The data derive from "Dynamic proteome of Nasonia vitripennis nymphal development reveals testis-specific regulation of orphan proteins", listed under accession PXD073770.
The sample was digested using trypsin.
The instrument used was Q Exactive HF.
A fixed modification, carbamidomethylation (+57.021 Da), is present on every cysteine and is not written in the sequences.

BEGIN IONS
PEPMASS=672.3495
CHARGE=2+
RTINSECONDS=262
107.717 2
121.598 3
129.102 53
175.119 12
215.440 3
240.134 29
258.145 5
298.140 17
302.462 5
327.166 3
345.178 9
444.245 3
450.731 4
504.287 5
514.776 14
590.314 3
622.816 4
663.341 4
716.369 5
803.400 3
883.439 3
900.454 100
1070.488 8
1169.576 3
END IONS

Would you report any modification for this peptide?
Modifications to report: none.

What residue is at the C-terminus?
The residue is arginine (R).

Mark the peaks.
175.119 -> y1, 240.134 -> internal-EK-18, 258.145 -> internal-EK, 298.140 -> b3-18, 327.166 -> internal-SEK-18, 345.178 -> internal-SEK, 444.245 -> b4, 450.731 -> y8^2, 504.287 -> y4, 514.776 -> y9^2, 622.816 -> y11^2, 663.341 -> p-18^2, 716.369 -> y6, 803.400 -> y7, 900.454 -> y8, 1169.576 -> b11

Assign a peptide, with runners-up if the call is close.
1. VSEKPSPDSNKR	99%

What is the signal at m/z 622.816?
The ion y11^2 accounts for m/z 622.816: the last 11 residues (SEKPSPDSNKR), charge 2+.

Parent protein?
Aminopeptidase (A0A7M7H8G4), residues 584 to 595 (other genes whose proteins hold it: 1).

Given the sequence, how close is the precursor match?
The error is +0.3 ppm, given a calculated m/z of 672.3493.